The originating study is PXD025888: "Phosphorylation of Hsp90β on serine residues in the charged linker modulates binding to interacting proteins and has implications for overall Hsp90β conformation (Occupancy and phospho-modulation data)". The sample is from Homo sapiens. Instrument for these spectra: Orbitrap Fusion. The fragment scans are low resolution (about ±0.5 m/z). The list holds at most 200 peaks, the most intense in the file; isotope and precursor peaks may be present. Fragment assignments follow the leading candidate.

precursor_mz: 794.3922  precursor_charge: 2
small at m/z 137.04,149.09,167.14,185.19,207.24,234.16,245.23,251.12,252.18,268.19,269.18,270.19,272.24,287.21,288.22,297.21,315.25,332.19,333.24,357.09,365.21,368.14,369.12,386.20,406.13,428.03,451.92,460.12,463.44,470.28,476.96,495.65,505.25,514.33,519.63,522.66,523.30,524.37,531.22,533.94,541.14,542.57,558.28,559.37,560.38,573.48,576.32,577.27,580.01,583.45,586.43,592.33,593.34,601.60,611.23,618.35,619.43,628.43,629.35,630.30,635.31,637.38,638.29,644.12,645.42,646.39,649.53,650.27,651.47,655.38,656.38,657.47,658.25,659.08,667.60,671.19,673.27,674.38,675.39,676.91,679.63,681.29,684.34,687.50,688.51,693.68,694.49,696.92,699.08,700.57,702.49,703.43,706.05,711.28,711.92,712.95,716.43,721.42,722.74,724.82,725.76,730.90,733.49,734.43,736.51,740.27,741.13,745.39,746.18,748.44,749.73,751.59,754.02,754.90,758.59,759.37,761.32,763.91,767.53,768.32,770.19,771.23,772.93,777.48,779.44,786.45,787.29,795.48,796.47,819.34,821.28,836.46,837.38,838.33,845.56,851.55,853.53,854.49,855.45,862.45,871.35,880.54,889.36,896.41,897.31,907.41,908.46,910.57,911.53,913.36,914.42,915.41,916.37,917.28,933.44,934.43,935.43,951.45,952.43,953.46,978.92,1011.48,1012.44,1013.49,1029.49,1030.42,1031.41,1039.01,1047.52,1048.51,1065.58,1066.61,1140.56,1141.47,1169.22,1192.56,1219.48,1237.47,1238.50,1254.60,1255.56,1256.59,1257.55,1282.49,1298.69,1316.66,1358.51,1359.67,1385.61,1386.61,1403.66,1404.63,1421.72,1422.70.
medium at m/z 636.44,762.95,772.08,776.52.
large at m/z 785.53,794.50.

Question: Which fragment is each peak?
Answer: 785.53 [parent-H2O++], 636.44 [y(5)], 914.42 [y(7)], 711.28 [y(11)++], 952.43 [b(7)], 1255.56 [y(10)], 674.38 [b(5)], 934.43 [b(7)-H2O], 1256.59 [y(10) isotope], 559.37 [b(4)], 915.41 [y(7) isotope], 637.38 [y(5) isotope], 1029.49 [y(8)], 656.38 [b(5)-H2O], 333.24 [b(2)], 953.46 [b(7) isotope], 185.19 [y(1)], 315.25 [b(2)-H2O], 675.39 [b(5) isotope], 1030.42 [y(8) isotope], 657.47 [b(5)-H2O isotope], 560.38 [b(4) isotope]

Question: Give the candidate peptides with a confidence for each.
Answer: R[Label:13C(6)15N(4)]R[Label:13C(6)15N(4)]PEDYDIHNSR[Label:13C(6)15N(4)] (99%)

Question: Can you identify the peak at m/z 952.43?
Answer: The peak at m/z 952.43 belongs to b(7), i.e. the first 7 residues (RRPEDYD), charge 1+.

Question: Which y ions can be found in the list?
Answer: y1, y5, y7, y8, y10 and y11.